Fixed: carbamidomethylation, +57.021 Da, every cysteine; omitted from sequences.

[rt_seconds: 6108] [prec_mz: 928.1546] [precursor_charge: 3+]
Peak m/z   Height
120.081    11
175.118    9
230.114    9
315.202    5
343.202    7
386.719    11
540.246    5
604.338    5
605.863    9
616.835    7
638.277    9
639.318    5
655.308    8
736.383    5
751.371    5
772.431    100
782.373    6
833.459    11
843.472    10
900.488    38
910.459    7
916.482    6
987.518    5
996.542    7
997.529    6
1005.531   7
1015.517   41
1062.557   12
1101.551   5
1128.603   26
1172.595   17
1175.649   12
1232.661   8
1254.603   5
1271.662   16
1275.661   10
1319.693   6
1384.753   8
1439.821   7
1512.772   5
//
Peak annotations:
175.118 y1 +R
604.338 y6
772.431 y8 +PA
386.719 y8++
843.472 y9 +A
900.488 y10 +G
1015.517 y11 +D
1128.603 y12 +L
1275.661 y13 +F
833.459 b8
1005.531 b10 +TA
1062.557 b11 +G
1175.649 b12 +L
1232.661 b13 +G
616.835 b13++
1319.693 b14 +S
916.482 b9-H2O
987.518 b10-H2O
230.114 internal TAG
120.081 Imm-F
Interpretation: TELVHGPVTAGLGSSTFLDGAPASSAAIR (prob. 0.99)
PTMs: none
Precursor error: +4.4 ppm
Backbone bonds with an ion: 14 of 28
Measured neutral mass: 2781.442 Da
Order not fixed by the main ion series: T1-V8, T9-A10, S15-T16, P22-A23, S24-I28

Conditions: Proteins were subjected to digestion with trypsin. Fragmentation used: HCD.